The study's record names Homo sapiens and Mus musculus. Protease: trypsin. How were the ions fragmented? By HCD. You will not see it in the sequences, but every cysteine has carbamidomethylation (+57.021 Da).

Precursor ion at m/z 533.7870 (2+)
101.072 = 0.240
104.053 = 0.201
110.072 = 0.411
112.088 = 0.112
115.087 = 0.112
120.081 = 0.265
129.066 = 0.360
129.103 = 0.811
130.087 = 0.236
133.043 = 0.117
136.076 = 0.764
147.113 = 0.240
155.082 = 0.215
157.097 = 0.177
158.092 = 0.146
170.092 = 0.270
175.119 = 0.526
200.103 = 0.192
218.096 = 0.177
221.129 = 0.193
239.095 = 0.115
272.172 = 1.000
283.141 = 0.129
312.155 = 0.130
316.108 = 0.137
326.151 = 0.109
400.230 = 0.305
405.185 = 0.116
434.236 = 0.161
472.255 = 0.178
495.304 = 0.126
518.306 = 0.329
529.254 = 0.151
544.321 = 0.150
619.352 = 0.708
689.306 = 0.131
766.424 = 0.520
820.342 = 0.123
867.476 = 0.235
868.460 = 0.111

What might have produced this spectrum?
GAATFTRSQK - almost certain

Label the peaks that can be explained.
147.113	y1
518.306	y4
619.352	y5
766.424	y6
867.476	y7
434.236	y7^2
129.066	b2
200.103	b3
129.103	y1-H2O
130.087	y1-NH3
283.141	b4-H2O
101.072	a2
112.088	imm. R-NH3
120.081	imm. F

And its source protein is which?
Pregnancy zone protein (Pzp, Q61838, Mus musculus), residues 1283 to 1292.

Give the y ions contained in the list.
y1, y4, y5, y6 and y7.

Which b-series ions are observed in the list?
b2 and b3.

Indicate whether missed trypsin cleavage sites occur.
1 skipped, after R7.